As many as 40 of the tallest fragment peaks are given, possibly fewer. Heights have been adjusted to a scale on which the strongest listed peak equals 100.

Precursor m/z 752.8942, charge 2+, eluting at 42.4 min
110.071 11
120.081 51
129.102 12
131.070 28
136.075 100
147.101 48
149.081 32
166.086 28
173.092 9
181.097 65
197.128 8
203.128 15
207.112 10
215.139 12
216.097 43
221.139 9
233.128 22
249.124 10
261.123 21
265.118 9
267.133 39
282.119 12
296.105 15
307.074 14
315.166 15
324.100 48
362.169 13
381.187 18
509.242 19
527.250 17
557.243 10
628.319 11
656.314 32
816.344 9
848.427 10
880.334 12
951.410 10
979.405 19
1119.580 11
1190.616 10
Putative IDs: {"TNVAGTLTLADIC[Carbamidomethyl]R": 0.90}
Formula: C62H109N19O22S
Mass error: +1.5 ppm
Share of listed intensity explained: 12%
Marked peaks: 848.427 -> y7, 1119.580 -> y10, 1190.616 -> y11, 216.097 -> b2, 315.166 -> b3, 527.250 -> b6-NH3

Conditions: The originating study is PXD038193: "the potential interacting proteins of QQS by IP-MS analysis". Species of origin: Arabidopsis thaliana. Sample conditions: material: anthers; time: flower stage 12-15; genotype: wild type; extract: anti-FLAG immunoprecipitation. Peptides were generated by digestion with trypsin. Instrument and fragmentation method: LTQ, HCD.